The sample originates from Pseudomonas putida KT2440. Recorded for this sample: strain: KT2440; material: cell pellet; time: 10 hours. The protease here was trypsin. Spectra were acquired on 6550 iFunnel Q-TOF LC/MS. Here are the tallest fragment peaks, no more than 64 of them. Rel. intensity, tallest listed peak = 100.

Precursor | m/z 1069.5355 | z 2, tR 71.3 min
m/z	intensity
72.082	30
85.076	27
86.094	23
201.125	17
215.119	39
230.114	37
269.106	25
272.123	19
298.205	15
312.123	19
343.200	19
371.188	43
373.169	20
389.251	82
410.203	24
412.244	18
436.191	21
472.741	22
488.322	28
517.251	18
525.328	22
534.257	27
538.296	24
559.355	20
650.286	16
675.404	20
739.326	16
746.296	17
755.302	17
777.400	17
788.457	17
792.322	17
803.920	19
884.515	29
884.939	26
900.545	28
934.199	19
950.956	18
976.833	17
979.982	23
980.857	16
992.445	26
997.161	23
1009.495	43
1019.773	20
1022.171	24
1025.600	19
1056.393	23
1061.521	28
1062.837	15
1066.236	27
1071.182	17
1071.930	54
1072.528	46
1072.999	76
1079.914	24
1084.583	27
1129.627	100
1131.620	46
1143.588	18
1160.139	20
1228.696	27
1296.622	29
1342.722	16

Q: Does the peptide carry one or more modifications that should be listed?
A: No reportable modification.

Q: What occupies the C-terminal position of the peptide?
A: Residue: arginine (R).

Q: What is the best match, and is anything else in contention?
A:
1. GVDVYFDNVGGDILDAVLTR (99%)

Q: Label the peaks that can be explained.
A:
- 389.25: y3
- 488.32: y4
- 559.36: y5
- 900.55: y8
- 1129.63: y11
- 1228.70: y12
- 1342.72: y13
- 272.12: b3
- 371.19: b4
- 534.26: b5
- 992.45: b9-NH3
- 343.20: a4
- 72.08: Imm-V
- 86.09: Imm-L/I

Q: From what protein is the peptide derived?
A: Alcohol dehydrogenase, zinc-containing (PP_1816, Q88LW1), residues 215 to 234.

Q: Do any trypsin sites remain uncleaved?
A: No missed sites.

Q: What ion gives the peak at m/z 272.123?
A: The signal at m/z 272.123 corresponds to b3, namely the first 3 residues (GVD), charge 1+.

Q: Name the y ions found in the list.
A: y3, y4, y5, y8, y11, y12 and y13.